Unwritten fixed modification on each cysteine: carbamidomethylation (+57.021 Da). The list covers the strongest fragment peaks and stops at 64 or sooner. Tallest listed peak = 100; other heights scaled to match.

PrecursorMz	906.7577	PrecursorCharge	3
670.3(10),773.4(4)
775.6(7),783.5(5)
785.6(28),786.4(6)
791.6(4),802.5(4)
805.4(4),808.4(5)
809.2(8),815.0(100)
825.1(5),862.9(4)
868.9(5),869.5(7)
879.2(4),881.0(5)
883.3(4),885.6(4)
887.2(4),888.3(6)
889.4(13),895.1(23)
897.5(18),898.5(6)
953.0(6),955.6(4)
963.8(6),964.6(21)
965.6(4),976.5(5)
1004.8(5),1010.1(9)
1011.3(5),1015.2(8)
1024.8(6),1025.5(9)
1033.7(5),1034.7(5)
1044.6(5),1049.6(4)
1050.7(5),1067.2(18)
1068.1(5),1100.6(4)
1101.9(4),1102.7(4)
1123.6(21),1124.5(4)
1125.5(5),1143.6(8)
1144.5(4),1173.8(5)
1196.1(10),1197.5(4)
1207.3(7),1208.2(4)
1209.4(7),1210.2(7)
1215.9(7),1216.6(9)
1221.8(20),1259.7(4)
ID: TSVPSMSTPFTNSNAADLNLSSDFSK
Match confidence: good, 90%
PTMs: none | Intensity explained: 12% | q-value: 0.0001 | Neutral mass: 2717.251 Da | Order not fixed by the main ion series: T1-T8, F10-A16, D17-L18, N19-L20, S21-K26
Fragment annotation:
964.6	y18(2+)
897.5	y8
670.3	y6
898.5	y8 13C
888.3	b9
1125.5	y10

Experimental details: Sample species: Magallana gigas. Sample conditions: material: gill mitochondria; extract: phosphoprotein-enriched mitochondrial proteins. Proteins were proteolysed with trypsin. Fragment tolerance: 0.5 m/z.